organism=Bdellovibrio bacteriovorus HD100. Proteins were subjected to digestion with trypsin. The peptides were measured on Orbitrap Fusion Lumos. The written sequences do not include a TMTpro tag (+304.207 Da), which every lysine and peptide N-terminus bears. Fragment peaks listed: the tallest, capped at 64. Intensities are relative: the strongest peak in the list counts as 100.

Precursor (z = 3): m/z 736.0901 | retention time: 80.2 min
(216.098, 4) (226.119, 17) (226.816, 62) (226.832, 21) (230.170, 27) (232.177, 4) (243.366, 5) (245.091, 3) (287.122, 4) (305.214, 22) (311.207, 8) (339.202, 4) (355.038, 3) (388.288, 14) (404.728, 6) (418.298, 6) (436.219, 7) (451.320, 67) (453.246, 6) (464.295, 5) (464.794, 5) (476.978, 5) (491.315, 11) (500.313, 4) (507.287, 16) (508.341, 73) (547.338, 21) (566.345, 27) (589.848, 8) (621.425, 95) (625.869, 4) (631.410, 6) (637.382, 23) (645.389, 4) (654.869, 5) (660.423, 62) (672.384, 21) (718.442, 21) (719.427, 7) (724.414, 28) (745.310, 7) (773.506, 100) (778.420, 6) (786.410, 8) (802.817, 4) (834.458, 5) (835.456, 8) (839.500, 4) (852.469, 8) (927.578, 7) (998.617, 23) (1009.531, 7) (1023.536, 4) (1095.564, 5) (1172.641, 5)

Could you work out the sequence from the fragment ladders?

The neutral mass calculated from the precursor m/z 736.0901 and charge 3+ is 2205.248 Da.

From a start of water plus a proton (19.018), the y ions read from the C-terminal end:
y1 451.320: +432.302 = K(+304.21)
y2 566.345: +115.025 = D
y3 637.382: +71.037 = A
y4 724.414: +87.032 = S
y5 852.469: +128.055 = Q
y7 1095.564: +243.095 = a gap (could be D + Q, or E + N, or G + W, in either order)
Interval from the last y ion to the full peptide (MH+): 1110.69 = an unassigned stretch

Starting from a proton (1.007), the b series reads from the N-terminus:
b1 418.298: +417.291 = L/I with the terminal +304.21
b2 547.338: +129.040 = E
b3 660.423: +113.085 = L/I
b4 773.506: +113.083 = L/I
b6 927.578: +154.072 = a gap (could be G + P, in either order)
b7 998.617: +71.039 = A

Given the precursor mass, the b ion at 998.617 and the y ion at 1095.564 break bonds that are 113.08 apart: L/I

So far the sequence reads LELL[gap 154.072]AL[gap 243.095]QSADK, with masses in place of the unread parts. Any L could be I.

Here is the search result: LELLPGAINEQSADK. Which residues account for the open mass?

PG accounts for the 154.072 gap (calc. 154.074).
NE accounts for the 243.095 gap (calc. 243.086).
The peptide's calculated mass is 2205.250 Da.

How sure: 0.99
Ion assignments: 216.10 = int. QS, 226.12 = int. PGA, 305.21 = cleaved tag, 339.20 = int. LPGA, 418.30 = b1, 451.32 = y1, 453.25 = int. PGAIN, 547.34 = b2, 566.35 = y2, 637.38 = y3, 660.42 = b3, 724.41 = y4, 773.51 = b4, 834.46 = y5-H2O, 852.47 = y5, 927.58 = b6, 998.62 = b7, 1095.56 = y7